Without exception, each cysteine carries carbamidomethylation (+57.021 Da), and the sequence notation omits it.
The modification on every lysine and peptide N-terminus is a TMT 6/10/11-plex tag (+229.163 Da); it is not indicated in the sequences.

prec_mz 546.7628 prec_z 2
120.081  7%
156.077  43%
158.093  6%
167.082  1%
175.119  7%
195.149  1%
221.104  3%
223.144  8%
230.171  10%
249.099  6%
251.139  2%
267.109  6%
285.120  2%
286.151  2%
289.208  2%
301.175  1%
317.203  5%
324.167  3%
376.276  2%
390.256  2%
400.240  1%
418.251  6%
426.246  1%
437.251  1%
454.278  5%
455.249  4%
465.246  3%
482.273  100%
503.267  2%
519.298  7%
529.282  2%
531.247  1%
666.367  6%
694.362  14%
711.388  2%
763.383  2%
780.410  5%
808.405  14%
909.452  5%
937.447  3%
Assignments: y1+ (156.077) | y2+ (285.120) | b1+ (317.203) | b2+ (418.251) | b4+ (694.362) | b5+ (808.405) | b6+ (937.447) | y2-H2O+ (267.109) | b2-H2O+ (400.240) | b3-H2O+ (529.282) | a1+ (289.208) | a2+ (390.256) | a3+ (519.298) | a4+ (666.367) | a5+ (780.410) | a6+ (909.452) | immonium F (120.081) | tag ion (230.171)
Assignment: STEFNEH
Estimated confidence: 98%
Modified residues: only the fixed ones | Molecular formula: C44[13C]4H70N11[15N]O17 | Theoretical neutral mass: 1091.5086 Da | Bonds covered: 5 of 6 | Neutral mass: 1091.511 Da | Order not shown by the fragments: E3-F4

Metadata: Sample source (organism): Mus musculus. Sample details: material: spinal cord, Triton X-100 insoluble fraction; extract: 0.5% Triton X-100 insoluble fraction. The proteins underwent trypsin digestion. The mass spectrometer used for acquisition was Orbitrap Fusion Lumos.